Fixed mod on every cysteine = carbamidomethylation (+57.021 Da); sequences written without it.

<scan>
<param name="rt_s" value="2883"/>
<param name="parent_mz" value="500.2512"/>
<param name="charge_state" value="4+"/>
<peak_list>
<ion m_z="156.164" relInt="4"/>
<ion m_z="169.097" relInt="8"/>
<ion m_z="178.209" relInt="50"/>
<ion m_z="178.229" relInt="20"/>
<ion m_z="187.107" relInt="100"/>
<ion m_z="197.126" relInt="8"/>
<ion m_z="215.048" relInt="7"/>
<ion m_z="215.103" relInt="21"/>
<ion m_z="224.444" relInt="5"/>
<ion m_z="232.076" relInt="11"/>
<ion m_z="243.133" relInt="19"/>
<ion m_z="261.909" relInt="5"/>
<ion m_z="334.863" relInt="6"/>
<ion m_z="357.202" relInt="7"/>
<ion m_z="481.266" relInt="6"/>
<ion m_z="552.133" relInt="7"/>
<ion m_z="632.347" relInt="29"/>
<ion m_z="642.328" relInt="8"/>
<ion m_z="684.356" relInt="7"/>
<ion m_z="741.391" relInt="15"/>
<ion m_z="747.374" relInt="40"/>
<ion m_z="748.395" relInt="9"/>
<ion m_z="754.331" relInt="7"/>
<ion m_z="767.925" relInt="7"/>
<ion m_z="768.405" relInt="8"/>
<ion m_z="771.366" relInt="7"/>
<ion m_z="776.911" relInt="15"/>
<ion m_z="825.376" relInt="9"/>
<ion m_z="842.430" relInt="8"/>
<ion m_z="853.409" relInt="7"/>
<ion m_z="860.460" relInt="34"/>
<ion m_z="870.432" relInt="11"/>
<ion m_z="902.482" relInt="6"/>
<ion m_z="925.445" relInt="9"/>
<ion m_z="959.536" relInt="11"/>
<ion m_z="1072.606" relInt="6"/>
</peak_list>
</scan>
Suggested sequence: DVACGANHTLVLDSQK[GG]R
How sure: confident
Modified residues: a diglycine remnant of ubiquitin on K16
Molecular formula: C81H136N28O29S
Calculated mass: 1996.9749 Da
Precursor error: +0.4 ppm
Explained intensity: 53%
Backbone bonds with an ion: 8 of 16
Protein match: Protein RCC2 (RCC2, Q9P258)
Residues: 334-350
Organism: Homo sapiens
Measured neutral mass: 1996.976 Da
Residues the ladder does not order: D1-V2, A3-C4, A6-T9, S14-R17
Peak labels: 187.11 a2, 747.37 y5, 860.46 y6, 632.35 y4, 215.10 b2, 776.91 y13(2+), 232.08 internal AC, 959.54 y7, 748.40 y12(2+), 768.41 y13-NH3(2+), 1072.61 y8

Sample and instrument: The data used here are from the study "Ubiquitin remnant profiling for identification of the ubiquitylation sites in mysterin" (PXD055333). The material is from Homo sapiens. Experimental condition: strain: HEK293T; material: cells; genotype: mysterin RING finger mutant (H4014N) overexpression; extract: K-ε-GG ubiquitin remnant peptide enrichment. The enzyme used for digestion was trypsin. Spectra from Orbitrap Fusion Lumos, fragmentation method HCD.